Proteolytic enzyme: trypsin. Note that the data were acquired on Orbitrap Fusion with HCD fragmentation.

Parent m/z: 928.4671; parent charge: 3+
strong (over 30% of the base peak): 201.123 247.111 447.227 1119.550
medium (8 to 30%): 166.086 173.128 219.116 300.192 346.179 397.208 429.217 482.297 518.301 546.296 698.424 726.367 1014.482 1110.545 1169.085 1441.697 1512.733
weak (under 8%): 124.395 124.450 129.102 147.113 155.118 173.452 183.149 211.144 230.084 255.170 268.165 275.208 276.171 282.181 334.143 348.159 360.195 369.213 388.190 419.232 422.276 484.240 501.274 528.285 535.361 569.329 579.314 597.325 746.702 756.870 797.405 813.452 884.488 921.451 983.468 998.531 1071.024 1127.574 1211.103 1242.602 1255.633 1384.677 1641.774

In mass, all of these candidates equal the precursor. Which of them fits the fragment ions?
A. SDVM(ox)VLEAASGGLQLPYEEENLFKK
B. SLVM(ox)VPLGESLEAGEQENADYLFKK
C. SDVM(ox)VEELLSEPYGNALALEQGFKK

SLVM(ox)VPLGESLEAGEQENADYLFKK, candidate B. Matched ions (b and y): 4 for A, 25 for B and 3 for C.

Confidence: very high, 99%
Labelled peaks:
ion	m/z
y1-18	129.102
y1	147.113
a2	173.128
int(PL-28)	183.149
b2	201.123
int(PL)	211.144
int(VM(ox)-28)	219.116
int(VM(ox))	247.111
int(PLG)	268.165
y2	275.208
int(FK)	276.171
b3-18	282.181
b3	300.192
int(VM(ox)V)	346.179
int(LVM(ox))	360.195
int(PLGE)	397.208
a4	419.232
y3	422.276
b4-18	429.217
b4	447.227
b5-64	482.297
int(PLGES)	484.240
a5	518.301
b5-18	528.285
y4	535.361
b5	546.296
int(PLGESL)	597.325
y5	698.424
y13^2	756.870
b8	813.452
y7	884.488
y16^2	921.451
y8	998.531
y18^2	1014.482
y19^2	1071.024
y9-17	1110.545
y20^2	1119.550
y9	1127.574
y21^2	1169.085
y22^2	1242.602
y10	1255.633
y11	1384.677
y12	1441.697
y13	1512.733
y14	1641.774